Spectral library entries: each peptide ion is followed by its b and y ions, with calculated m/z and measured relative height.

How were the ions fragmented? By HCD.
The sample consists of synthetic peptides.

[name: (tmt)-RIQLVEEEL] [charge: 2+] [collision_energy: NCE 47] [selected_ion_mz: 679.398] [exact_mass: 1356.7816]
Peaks
484.808 Th / 100 b6++
386.271 Th / 91 b1
627.414 Th / 91 b3
499.355 Th / 88 b2
132.102 Th / 82 y1
370.753 Th / 70 b4++
420.287 Th / 70 b5++
740.498 Th / 70 b4
549.329 Th / 61 b7++
968.609 Th / 61 b6
839.566 Th / 24 b5
1097.652 Th / 24 b7

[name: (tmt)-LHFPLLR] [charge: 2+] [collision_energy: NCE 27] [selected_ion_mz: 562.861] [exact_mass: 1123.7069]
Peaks
175.119 Th / 100 y1
343.254 Th / 77 b1
782.467 Th / 62 y6
627.382 Th / 39 b3
950.602 Th / 36 b6
480.313 Th / 30 b2
419.263 Th / 29 b5++
645.408 Th / 29 y5
498.340 Th / 25 y4
475.805 Th / 16 b6++
837.518 Th / 13 b5
362.721 Th / 8 b4++
391.737 Th / 5 y6++

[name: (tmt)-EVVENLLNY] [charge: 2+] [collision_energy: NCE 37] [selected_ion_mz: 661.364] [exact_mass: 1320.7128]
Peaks
800.435 Th / 100 b5
913.519 Th / 38 b6
686.392 Th / 34 b4
557.350 Th / 25 b3
458.281 Th / 20 b2
296.124 Th / 6 y2
359.213 Th / 6 b1
1026.603 Th / 5 b7
182.081 Th / 4 y1

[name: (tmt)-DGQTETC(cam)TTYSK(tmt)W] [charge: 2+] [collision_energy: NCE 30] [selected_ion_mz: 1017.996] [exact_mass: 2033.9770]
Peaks
915.951 Th / 100 b12++
345.197 Th / 66 b1
530.277 Th / 42 b3
649.387 Th / 40 y3
760.367 Th / 38 b5
562.355 Th / 28 y2
812.450 Th / 26 y4
1275.624 Th / 23 y8
1174.576 Th / 19 y7
861.415 Th / 18 b6
913.498 Th / 18 y5
631.325 Th / 17 b4
1014.546 Th / 17 y6
1505.714 Th / 17 y10
402.219 Th / 15 b2
1690.794 Th / 14 y12
1021.446 Th / 13 b7
1386.604 Th / 12 b10
1122.494 Th / 11 b8
1223.541 Th / 11 b9
1404.667 Th / 10 y9
1473.636 Th / 9 b11
817.390 Th / 3 y11++

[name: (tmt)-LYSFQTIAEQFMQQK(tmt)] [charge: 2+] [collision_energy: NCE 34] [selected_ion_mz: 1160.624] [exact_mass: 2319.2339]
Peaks
343.254 Th / 100 b1
376.276 Th / 84 y1
506.318 Th / 83 b2
1238.640 Th / 72 y8
868.477 Th / 70 b5
593.350 Th / 68 b3
969.524 Th / 67 b6
504.334 Th / 63 y2
1082.608 Th / 62 b7
632.393 Th / 61 y3
763.433 Th / 51 y4
740.418 Th / 46 b4
1038.560 Th / 45 y6
910.502 Th / 44 y5
1153.646 Th / 37 b8
1167.603 Th / 33 y7
1282.688 Th / 23 b9
1351.724 Th / 23 y9
1452.772 Th / 22 y10
1410.747 Th / 14 b10
1580.830 Th / 9 y11
1557.815 Th / 6 b11
1727.899 Th / 5 y12
1688.856 Th / 4 b12
1977.994 Th / 4 y14
1814.931 Th / 3 y13

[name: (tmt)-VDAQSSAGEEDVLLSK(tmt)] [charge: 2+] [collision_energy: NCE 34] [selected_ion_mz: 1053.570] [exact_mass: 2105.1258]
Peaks
444.266 Th / 100 b2
463.308 Th / 75 y2
643.361 Th / 48 b4
576.392 Th / 47 y3
788.544 Th / 44 y5
1318.596 Th / 41 b11
376.276 Th / 40 y1
329.239 Th / 35 b1
689.476 Th / 35 y4
515.303 Th / 28 b3
888.462 Th / 26 b7
730.393 Th / 24 b5
1218.678 Th / 24 y9
817.425 Th / 21 b6
1417.664 Th / 18 b12
1074.526 Th / 16 b9
1463.779 Th / 16 y12
903.571 Th / 15 y6
1530.749 Th / 15 b13
1032.614 Th / 14 y7
1289.715 Th / 12 y10
1376.747 Th / 12 y11
1662.875 Th / 11 y14
945.484 Th / 9 b8
1203.569 Th / 9 b10
1643.833 Th / 8 b14
889.454 Th / 6 y15++
1161.656 Th / 6 y8
1777.902 Th / 5 y15
1591.838 Th / 4 y13
1730.865 Th / 2 b15

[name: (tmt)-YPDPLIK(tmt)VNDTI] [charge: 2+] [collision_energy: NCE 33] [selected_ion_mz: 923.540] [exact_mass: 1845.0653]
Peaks
605.313 Th / 100 b3
393.234 Th / 77 b1
807.469 Th / 57 b10++
1241.767 Th / 50 y9
1453.846 Th / 24 y11
643.400 Th / 14 b7++
918.546 Th / 13 y6
692.934 Th / 11 b8++
857.993 Th / 11 b11++
727.427 Th / 8 y11++
749.955 Th / 7 b9++
928.534 Th / 5 b6
1031.630 Th / 5 y7
621.387 Th / 4 y9++
815.450 Th / 4 b5
490.286 Th / 2 b2
1356.794 Th / 2 y10

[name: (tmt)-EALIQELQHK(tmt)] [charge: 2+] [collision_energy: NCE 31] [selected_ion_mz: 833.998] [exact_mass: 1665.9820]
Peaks
376.276 Th / 100 y1
1011.578 Th / 72 y6
656.418 Th / 71 b4
1154.662 Th / 67 b8
543.334 Th / 64 b3
513.335 Th / 59 y2
1308.784 Th / 46 y9
1124.662 Th / 42 y7
754.477 Th / 24 y4
883.520 Th / 23 y5
913.519 Th / 19 b6
1291.721 Th / 19 b9
641.393 Th / 18 y3
1026.603 Th / 16 b7
430.250 Th / 15 b2
784.477 Th / 15 b5
359.213 Th / 14 b1

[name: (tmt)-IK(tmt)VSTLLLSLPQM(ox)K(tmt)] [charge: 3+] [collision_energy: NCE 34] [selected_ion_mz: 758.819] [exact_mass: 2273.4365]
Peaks
607.418 Th / 100 b7++
707.476 Th / 85 b9++
748.422 Th / 85 y4
663.960 Th / 75 b8++
374.715 Th / 60 y4++
550.876 Th / 55 b6++
343.254 Th / 15 b1
376.276 Th / 15 y1
494.334 Th / 10 b5++
523.311 Th / 10 y2
764.018 Th / 10 b10++
948.539 Th / 10 y6
431.257 Th / 5 y5++
651.370 Th / 5 y3
861.507 Th / 5 y5

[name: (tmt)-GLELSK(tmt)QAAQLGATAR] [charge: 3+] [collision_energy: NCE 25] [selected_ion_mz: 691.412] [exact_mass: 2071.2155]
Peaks
643.398 Th / 100 b8++
949.559 Th / 100 b15++
772.460 Th / 98 y13++
742.945 Th / 94 b10++
607.879 Th / 81 b7++
678.916 Th / 75 b9++
799.488 Th / 66 b11++
863.517 Th / 60 b13++
175.119 Th / 58 y1
543.850 Th / 56 b6++
787.442 Th / 45 y8
986.538 Th / 43 y10
529.318 Th / 42 b3
914.041 Th / 42 b14++
716.405 Th / 40 y7
858.479 Th / 39 y9
475.262 Th / 29 y5
836.981 Th / 28 y14++
715.917 Th / 27 y12++
827.998 Th / 25 b12++
642.402 Th / 18 b4
588.346 Th / 17 y6